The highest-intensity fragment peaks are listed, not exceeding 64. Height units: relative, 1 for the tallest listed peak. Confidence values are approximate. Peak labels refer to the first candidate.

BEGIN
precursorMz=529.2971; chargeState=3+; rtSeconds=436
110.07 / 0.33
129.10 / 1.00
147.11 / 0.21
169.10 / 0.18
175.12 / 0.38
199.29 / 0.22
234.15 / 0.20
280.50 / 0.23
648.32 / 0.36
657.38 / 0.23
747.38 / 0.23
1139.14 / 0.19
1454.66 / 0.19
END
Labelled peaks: 147.11 -> y1 +K, 234.15 -> y2 +S, 648.32 -> y6, 747.38 -> y7 +V, 129.10 -> b2++ +KK
Plausible peptides:
1. KKKPEEVVAVEDSK 90%
Monoisotopic mass: 1584.8723 Da
Precursor mass error: -1.8 ppm
Source protein: HAD superfamily hydrolase (ASPBRDRAFT_78135, A0A1L9U8F8)
Position in protein: 173-186
Order taken from the database: K3-V7, A9-D12

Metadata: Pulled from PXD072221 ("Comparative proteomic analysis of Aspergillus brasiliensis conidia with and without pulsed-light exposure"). The sample was taken from Aspergillus brasiliensis CBS 101740. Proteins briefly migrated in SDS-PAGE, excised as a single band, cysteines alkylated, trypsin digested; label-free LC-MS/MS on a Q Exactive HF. Sample conditions: strain: CBS 101740; material: conidia; treatment: pulsed light; dose: 1.24 J/cm2. Digestion protease: trypsin. The data come from Q Exactive HF.